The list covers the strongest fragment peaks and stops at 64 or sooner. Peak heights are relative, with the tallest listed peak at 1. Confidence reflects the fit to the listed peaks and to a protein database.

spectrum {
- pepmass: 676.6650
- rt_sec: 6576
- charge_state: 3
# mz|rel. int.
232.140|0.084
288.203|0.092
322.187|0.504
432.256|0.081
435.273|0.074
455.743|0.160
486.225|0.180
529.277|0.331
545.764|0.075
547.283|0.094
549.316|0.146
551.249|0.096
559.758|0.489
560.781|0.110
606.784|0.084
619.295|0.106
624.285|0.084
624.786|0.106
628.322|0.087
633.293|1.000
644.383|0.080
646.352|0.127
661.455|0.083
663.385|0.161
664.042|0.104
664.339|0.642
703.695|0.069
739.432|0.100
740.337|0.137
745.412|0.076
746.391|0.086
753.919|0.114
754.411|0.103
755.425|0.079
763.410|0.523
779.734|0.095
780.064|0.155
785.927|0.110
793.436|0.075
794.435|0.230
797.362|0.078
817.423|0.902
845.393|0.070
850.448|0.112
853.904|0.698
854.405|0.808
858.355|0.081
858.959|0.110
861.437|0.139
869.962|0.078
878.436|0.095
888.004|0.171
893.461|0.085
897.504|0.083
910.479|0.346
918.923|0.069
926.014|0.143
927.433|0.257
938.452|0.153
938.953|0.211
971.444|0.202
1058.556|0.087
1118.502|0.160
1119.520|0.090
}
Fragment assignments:
322.187  y2+
435.273  y3+
549.316  y4+
664.339  y5+
763.410  y6+
910.479  y7+
455.743  y7++
529.277  y8++
858.355  b7+
971.444  b8+
486.225  b8++
1118.502  b9+
559.758  b9++
633.293  b10++
740.337  b12++
797.362  b13++
853.904  b14++
927.433  b15++
551.249  b9-NH3++
624.285  b10-H2O++
624.786  b10-NH3++
845.393  b14-NH3++
918.923  b15-NH3++
854.405  b14++ isotope
Top hit: DEENRDVLFFVDNIFR
Confidence: 99%
Modifications: none
Elemental formula: C91H134N24O29
Explained intensity: 59%
Bond coverage: 9 of 15
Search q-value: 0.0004
Observed mass: 2026.973 Da
Order not shown by the fragments: D1-V7

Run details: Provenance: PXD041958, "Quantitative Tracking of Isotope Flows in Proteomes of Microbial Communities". Sample details: organism: acid mine drainage microbial community; material: biofilm; time: time point 0; setting: laboratory bioreactor, 40 °C, aerobic. Digestion protease: trypsin. Recorded with CID fragmentation (instrument: LTQ Orbitrap Velos).